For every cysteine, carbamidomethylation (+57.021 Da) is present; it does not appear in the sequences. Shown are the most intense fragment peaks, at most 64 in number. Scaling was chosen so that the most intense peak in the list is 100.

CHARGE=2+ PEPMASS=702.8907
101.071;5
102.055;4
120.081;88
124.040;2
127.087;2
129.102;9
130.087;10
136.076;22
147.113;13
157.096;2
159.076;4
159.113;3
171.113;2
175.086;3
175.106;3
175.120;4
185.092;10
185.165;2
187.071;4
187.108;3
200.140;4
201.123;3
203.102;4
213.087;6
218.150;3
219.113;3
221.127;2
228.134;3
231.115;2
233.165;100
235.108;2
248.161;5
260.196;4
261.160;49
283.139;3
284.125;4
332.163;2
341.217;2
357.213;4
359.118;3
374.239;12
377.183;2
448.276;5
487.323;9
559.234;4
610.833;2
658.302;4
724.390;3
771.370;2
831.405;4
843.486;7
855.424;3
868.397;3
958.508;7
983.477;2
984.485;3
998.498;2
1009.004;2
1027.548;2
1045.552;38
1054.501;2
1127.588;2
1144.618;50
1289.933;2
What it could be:
  FIVSDENLLNLK, 99%
Calculated monoisotopic mass: 1403.7660 Da
Error: +0.6 ppm
Explained intensity: 72%
Bonds covered: 7 of 11
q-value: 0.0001
Fragment assignments: imm. E at 102.055; imm. F at 120.081; y1-H2O at 129.102; y1-NH3 at 130.087; y1 at 147.113; VS-CO internal at 159.113; VS internal at 187.108; NL-CO internal at 200.140; NL internal at 228.134; a2 at 233.165; y2 at 260.196; b2 at 261.160; NLL internal at 341.217; y3-NH3 at 357.213; DEN internal at 359.118; y3 at 374.239; y4 at 487.323; y7 at 843.486; y9-H2O at 1027.548; y9 at 1045.552; y10 at 1144.618

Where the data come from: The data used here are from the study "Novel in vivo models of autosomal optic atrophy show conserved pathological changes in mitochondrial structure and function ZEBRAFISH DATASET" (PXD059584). Species of origin: Danio rerio. Protease for the digest: trypsin. Tandem mass spectra were obtained on Q Exactive. Fragments with a clear isotope pattern were recalculated as singly charged ions.